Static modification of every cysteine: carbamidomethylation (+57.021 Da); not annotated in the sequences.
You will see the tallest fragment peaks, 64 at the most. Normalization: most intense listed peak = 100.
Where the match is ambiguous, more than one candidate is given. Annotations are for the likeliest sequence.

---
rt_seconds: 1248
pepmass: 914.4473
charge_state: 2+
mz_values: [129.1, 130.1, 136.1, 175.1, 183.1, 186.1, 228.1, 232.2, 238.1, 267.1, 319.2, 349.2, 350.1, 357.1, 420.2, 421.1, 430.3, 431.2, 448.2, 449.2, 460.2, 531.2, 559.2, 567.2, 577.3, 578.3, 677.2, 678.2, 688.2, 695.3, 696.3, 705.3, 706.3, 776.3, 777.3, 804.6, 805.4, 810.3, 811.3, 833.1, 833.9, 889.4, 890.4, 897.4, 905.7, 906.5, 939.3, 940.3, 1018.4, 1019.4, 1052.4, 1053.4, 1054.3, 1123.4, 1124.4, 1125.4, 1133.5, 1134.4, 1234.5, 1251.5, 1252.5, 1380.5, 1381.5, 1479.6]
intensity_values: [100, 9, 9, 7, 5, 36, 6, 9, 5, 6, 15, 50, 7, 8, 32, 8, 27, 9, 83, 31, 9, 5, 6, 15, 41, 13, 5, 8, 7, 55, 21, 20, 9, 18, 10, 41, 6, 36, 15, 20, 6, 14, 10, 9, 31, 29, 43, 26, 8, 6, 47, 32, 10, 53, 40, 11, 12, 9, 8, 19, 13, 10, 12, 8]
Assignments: y1 +R (175.1), y2 +G (232.2), y3 +S (319.2), y4 +T (420.2), y5 +F (567.2), y6 +Q (695.3), y7 +D (810.3), y8 +E (939.3), y9 +L (1052.4), y10 +A (1123.4), y11 +Q (1251.5), y12 +E (1380.5), y13 +V (1479.6), y14++ +K (804.6), y15++ +G (833.1), b3 +YGK (349.2), b4 +V (448.2), b5 +E (577.3), b6 +Q (705.3), b7 +A (776.3), b8 +L (889.4), b9 +E (1018.4), b10 +D (1133.5), y6-NH3 (678.2), y11-NH3 (1234.5), b4-H2O (430.3), b5-H2O (559.2), b6-NH3 (688.2), p-H2O++ (905.7), b3 iso1 (350.1), y4 iso1 (421.1), b4 iso1 (449.2), b5 iso1 (578.3), y6 iso1 (696.3), b6 iso1 (706.3), b7 iso1 (777.3), y7 iso1 (811.3), b8 iso1 (890.4), y8 iso1 (940.3), b9 iso1 (1019.4), y9 iso1 (1053.4), y10 iso1 (1124.4), b10 iso1 (1134.4), y11 iso1 (1252.5)
Proposed peptide: YGKVEQALEDQFTSGR
Confidence: very strong, 99%
Elemental formula: C79H122N22O28
Calculated mass: 1826.8799 Da
Error: +0.1 ppm
Cleavages seen: 15 of 15

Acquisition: Species in the dataset: Drosophila melanogaster and Homo sapiens. Proteins were proteolysed with trypsin. Run on Orbitrap Fusion. Low-resolution MS/MS; allow 0.5 m/z on fragment masses.